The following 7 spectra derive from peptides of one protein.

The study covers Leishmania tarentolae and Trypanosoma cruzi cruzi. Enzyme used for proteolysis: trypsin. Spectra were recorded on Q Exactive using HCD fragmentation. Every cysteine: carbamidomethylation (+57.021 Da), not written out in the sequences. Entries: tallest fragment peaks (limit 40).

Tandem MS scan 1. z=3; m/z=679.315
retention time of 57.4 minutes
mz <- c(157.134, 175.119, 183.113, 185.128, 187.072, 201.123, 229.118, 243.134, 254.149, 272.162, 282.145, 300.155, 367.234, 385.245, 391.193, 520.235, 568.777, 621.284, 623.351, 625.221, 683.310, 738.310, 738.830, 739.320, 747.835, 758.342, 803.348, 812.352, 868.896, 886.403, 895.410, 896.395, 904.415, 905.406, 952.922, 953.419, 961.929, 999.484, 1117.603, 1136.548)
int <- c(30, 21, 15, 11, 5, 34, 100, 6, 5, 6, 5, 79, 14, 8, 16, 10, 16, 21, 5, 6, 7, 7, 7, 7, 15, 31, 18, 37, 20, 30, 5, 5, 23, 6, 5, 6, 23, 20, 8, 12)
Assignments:
157.13  int AI-CO
175.12  y1
185.13  int AI
187.07  int DA
201.12  a2
229.12  b2
243.13  int IE
272.16  a3
282.15  b3-H2O
300.16  b3
391.19  y3
520.24  y4
568.78  y9(2+)
621.28  y5
683.31  y11(2+)
738.83  y12-H2O(2+)
739.32  y12-NH3(2+)
747.84  y12(2+)
758.34  y6
803.35  y13-H2O(2+)
812.35  y13(2+)
868.90  y14(2+)
886.40  y7
895.41  y15-H2O(2+)
904.42  y15(2+)
952.92  y16-H2O(2+)
953.42  y16-NH3(2+)
961.93  y16(2+)
999.48  y8
1136.55  y9
Proposed sequence: IDAIEENDHLQHTESER
Assignment confidence: firm
Alternative assignments: none

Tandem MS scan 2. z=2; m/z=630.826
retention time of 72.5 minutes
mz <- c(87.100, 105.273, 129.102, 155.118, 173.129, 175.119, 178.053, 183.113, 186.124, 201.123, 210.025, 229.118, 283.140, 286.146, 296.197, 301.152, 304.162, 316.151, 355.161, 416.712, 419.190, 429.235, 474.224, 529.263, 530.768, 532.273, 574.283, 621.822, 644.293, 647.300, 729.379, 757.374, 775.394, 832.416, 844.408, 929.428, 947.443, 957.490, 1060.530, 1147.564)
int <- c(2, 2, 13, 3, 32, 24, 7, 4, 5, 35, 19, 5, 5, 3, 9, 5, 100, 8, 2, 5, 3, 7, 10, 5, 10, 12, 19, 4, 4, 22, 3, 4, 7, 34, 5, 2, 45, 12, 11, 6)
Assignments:
173.13  a2
175.12  y1
183.11  b2-H2O
186.12  int GK
201.12  b2
229.12  int ID
296.20  b3-H2O
301.15  int DGK
304.16  y2
316.15  int SID
416.71  y7(2+)
419.19  y3
429.24  b4
474.22  y8(2+)
530.77  y9(2+)
532.27  y4
574.28  y10(2+)
621.82  precursor-H2O(2+)
647.30  y5
729.38  b7
775.39  y6
832.42  y7
929.43  y8-H2O
947.44  y8
957.49  b9
1060.53  y9
1147.56  y10
Proposed sequence: LSIDGKDLDER
Assignment confidence: firm
Alternative assignments: none

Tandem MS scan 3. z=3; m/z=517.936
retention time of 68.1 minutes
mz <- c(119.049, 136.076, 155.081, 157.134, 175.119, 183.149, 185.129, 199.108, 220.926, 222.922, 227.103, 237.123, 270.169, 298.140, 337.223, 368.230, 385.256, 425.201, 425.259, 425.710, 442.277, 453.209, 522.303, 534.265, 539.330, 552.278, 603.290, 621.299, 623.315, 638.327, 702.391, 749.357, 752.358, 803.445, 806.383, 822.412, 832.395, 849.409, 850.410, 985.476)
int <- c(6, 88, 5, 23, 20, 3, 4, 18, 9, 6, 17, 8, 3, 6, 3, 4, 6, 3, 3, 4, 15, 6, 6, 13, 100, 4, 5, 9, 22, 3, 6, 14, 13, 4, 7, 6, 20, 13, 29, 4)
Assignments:
136.08  imm. Y
155.08  int PG
175.12  y1
270.17  y5(2+)
368.23  y3-NH3
385.26  y3
425.71  b7(2+)
442.28  y4
522.30  y5-NH3
534.27  b4
539.33  y5
603.29  b5-H2O
621.30  b5
702.39  y6
749.36  b6
803.45  y7
822.41  a7
832.40  b7-H2O
850.41  b7
Proposed sequence: RFTESQTYPGPIR
Assignment confidence: firm
Alternative assignments: none
Likely co-fragmented peptide: AIPEAVYDR, 2+, precursor 517.27. Ions: b2 185.13, y3 453.21, y4 552.28, y5 623.32, y6 752.36, y7 849.41

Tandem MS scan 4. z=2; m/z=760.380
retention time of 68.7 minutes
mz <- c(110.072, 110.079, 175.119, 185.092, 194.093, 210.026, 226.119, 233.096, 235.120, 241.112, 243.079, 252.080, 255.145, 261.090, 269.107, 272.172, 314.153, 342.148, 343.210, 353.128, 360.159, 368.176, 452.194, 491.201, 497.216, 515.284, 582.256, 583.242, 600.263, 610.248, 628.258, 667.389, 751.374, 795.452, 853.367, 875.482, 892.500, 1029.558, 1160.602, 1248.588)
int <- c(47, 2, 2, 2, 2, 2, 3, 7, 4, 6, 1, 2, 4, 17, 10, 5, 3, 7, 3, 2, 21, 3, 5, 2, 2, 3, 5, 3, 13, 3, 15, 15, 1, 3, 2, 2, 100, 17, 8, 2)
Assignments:
110.07  imm. H
175.12  y1
226.12  int PQ
233.10  a2
235.12  int HP
241.11  int MH-CO
243.08  b2-H2O
255.15  y2-NH3
261.09  b2
269.11  int MH
272.17  y2
342.15  b3-H2O
343.21  y3
360.16  b3
368.18  int VMH
491.20  b4
515.28  y9(2+)
600.26  a5
610.25  b5-H2O
628.26  b5
667.39  y6
751.37  precursor-H2O(2+)
795.45  y7
853.37  b7
875.48  y8-NH3
892.50  y8
1029.56  y9
1160.60  y10
1248.59  b11
Proposed sequence: EMVMHPQPNLAPR
Assignment confidence: firm
Alternative assignments: none

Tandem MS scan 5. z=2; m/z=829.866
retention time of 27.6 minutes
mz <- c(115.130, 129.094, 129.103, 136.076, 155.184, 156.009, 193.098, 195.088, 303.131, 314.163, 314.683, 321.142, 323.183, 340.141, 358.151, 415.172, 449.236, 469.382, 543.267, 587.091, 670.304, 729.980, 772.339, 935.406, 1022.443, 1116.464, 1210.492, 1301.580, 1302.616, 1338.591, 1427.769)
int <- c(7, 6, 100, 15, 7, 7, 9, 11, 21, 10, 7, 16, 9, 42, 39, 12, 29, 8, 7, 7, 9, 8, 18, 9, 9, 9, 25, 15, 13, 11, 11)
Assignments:
136.08  imm. Y
193.10  a2
195.09  int HG
303.13  y3-H2O
321.14  y3
323.18  int HGK
340.14  b3-H2O
358.15  b3
415.17  b4
449.24  y4
543.27  b5
772.34  b7
935.41  b8
1022.44  b9
1116.46  y10
1210.49  b11
1301.58  y12
1338.59  b12
Proposed sequence: GYHGKNDYSGMKQSS
Assignment confidence: firm
Alternative assignments: none

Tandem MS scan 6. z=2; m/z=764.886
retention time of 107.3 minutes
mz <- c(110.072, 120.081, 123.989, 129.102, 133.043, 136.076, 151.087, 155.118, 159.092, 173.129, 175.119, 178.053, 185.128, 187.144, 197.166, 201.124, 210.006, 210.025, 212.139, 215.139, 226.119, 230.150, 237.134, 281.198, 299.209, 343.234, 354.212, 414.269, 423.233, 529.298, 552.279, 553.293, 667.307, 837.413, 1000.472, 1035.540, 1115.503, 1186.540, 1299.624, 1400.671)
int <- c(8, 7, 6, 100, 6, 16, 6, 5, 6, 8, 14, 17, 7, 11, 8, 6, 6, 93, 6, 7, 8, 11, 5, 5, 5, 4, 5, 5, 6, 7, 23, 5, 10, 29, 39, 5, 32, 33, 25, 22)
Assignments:
120.08  imm. F
136.08  imm. Y
175.12  y1
185.13  int LA
187.14  int TL-CO
212.14  b2-H2O
215.14  int TL
230.15  b2
343.23  b3
414.27  b4
423.23  y3
529.30  b5
552.28  y4
667.31  y5
837.41  y7
1000.47  y8
1115.50  y9
1186.54  y10
1299.62  y11
1400.67  y12
Proposed sequence: KTLADYGIDEFTR
Assignment confidence: firm
Alternative assignments: none

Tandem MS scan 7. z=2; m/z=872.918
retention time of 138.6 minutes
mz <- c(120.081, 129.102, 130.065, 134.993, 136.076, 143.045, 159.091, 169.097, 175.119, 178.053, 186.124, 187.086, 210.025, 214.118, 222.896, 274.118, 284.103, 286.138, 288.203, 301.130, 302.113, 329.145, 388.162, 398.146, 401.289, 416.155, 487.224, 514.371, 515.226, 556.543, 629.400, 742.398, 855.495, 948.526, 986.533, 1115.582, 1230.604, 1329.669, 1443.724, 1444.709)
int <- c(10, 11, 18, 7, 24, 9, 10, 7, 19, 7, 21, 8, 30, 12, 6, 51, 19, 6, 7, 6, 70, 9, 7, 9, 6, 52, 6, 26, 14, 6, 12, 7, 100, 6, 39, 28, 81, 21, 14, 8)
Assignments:
159.09  imm. W
175.12  y1
186.12  int NV-CO
214.12  int NV
274.12  a2
284.10  b2-H2O
288.20  y2
301.13  int WN
302.11  b2
329.15  int NVD
388.16  a3
398.15  b3-H2O
401.29  y3
416.16  b3
514.37  y4
515.23  b4
629.40  y5
855.50  y7
986.53  y8
1115.58  y9
1230.60  y10
1329.67  y11
1443.72  y12
Proposed sequence: DWNVDEMPEDLLLR
Assignment confidence: firm
Alternative assignments: none

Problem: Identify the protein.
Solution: Ubiquitin-like domain-containing protein (LtaPh_2522800, A0A640KJV3, Leishmania tarentolae).

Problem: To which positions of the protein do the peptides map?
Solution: RFTESQTYPGPIR (35-47), LSIDGKDLDER (142-152), KTLADYGIDEFTR (153-165), IDAIEENDHLQHTESER (166-182), DWNVDEMPEDLLLR (185-198), EMVMHPQPNLAPR (203-215), GYHGKNDYSGMKQSS (222-236).

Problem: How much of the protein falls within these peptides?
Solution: They cover 96 of 236 residues (41%).